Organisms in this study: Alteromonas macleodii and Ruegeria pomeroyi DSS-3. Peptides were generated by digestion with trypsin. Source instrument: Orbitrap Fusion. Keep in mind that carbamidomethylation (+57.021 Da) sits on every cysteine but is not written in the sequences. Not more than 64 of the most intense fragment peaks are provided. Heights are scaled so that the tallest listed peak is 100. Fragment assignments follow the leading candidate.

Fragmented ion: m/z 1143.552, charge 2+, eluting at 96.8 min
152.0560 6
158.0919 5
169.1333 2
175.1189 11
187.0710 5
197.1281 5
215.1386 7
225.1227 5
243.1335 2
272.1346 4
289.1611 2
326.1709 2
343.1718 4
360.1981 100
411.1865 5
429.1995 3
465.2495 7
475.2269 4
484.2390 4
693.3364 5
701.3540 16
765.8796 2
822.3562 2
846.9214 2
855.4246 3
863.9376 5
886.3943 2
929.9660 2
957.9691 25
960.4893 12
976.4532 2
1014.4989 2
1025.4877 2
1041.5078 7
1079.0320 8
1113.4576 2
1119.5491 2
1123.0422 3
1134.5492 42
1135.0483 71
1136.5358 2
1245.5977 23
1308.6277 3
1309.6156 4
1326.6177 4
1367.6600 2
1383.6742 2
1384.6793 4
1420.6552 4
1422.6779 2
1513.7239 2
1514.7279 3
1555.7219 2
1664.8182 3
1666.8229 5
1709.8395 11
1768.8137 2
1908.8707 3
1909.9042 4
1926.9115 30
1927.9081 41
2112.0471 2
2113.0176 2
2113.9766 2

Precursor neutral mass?
Computed: 2285.089 Da. Method: (m/z − 1.00728) × 2.

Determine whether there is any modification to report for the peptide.
Negative.

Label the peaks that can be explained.
360.1981 (y4) | 1135.0483 (parent-NH3 2+) | 1134.5492 (parent-H2O 2+) | 1927.9081 (b18 isotope) | 1926.9115 (b18) | 957.9691 (y19 2+) | 1245.5977 (y13) | 701.3540 (y14 2+) | 960.4893 (y10) | 175.1189 (y1) | 1709.8395 (y17-NH3) | 1079.0320 (y21 2+) | 1041.5078 (b9) | 215.1386 (a2) | 863.9376 (y17 2+) | 197.1281 (int PV) | 225.1227 (b2-H2O) | 158.0919 (y1-NH3) | 411.1865 (b4-H2O) | 693.3364 (y7) | 187.0710 (int EG) | 1326.6177 (b12) | 475.2269 (y5) | 1384.6793 (y14-NH3) | 1909.9042 (b18-NH3) | 343.1718 (y4-NH3) | 272.1346 (y3-NH3) | 429.1995 (b4) | 855.4246 (y17-NH3 2+) | 1908.8707 (b18-H2O) | 1664.8182 (b16) | 326.1709 (int PVE) | 289.1611 (y3) | 243.1335 (b2) | 765.8796 (y15 2+) | 169.1333 (int PV-CO) | 1513.7239 (y15-NH3)

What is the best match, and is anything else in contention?
EIEGMPVERPGMPGIAFDAGGR - 99%

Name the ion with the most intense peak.
Peak at m/z 360.1981, assigned y4: the last 4 residues (AGGR), charge 1+.

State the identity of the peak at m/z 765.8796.
m/z 765.8796 represents y15 2+, namely the last 15 residues (ERPGMPGIAFDAGGR), charge 2+.

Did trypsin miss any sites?
No missed sites.